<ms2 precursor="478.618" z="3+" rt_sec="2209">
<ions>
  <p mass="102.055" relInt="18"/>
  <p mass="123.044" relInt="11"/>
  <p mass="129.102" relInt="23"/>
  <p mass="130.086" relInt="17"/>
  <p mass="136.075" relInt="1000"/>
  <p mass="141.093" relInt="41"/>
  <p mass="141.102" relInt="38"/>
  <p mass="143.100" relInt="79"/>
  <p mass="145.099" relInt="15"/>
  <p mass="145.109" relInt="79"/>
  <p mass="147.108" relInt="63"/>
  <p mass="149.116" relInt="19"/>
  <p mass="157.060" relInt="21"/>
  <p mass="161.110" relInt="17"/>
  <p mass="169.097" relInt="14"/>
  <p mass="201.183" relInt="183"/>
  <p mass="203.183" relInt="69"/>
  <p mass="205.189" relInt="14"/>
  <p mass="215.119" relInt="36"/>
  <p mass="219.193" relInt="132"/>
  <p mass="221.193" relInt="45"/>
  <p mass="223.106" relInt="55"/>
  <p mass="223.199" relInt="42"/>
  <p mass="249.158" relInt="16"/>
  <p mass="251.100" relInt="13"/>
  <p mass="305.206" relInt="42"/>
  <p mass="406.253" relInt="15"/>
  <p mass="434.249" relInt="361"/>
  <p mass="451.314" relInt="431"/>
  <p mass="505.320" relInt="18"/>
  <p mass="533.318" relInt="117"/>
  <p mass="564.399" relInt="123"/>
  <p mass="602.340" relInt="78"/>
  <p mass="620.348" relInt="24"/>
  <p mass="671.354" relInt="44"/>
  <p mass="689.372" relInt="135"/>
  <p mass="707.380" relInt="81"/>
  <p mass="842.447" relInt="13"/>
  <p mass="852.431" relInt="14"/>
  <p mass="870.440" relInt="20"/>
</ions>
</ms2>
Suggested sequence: [iTRAQ8plex]-EVSSYIK[iTRAQ8plex] (prob. 85%); [iTRAQ8plex]-EVSSYLK[iTRAQ8plex] (prob. 15%)
Modifications: an iTRAQ 8-plex tag on the N-terminus and an iTRAQ 8-plex tag on K7
Elemental formula: C51[13C]14H108N14[15N]2O19
Backbone bonds with an ion: 6 of 6
Order taken from the database: none
Labelled peaks for the first candidate:
102.055 → imm. E
136.075 → imm. Y
223.106 → internal SY-CO
251.100 → internal SY
406.253 → a1
434.249 → b1
451.314 → y1
505.320 → a2
533.318 → b2
564.399 → y2
602.340 → b3-H2O
620.348 → b3
689.372 → b4-H2O
707.380 → b4
842.447 → a5
852.431 → b5-H2O
870.440 → b5

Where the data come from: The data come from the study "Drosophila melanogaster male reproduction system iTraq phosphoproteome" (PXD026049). Sample organism: Drosophila melanogaster. Sample conditions: material: male reproductive system (testis, accessory gland, ejaculatory duct, ejaculatory bulb); extract: TiO2 phosphopeptide enrichment; mixed conditions: Wolbachia wMel-infected and uninfected males, 3 replicates each. Proteins were proteolysed with trypsin. The instrument in this experiment was Q Exactive HF; ions were fragmented by HCD.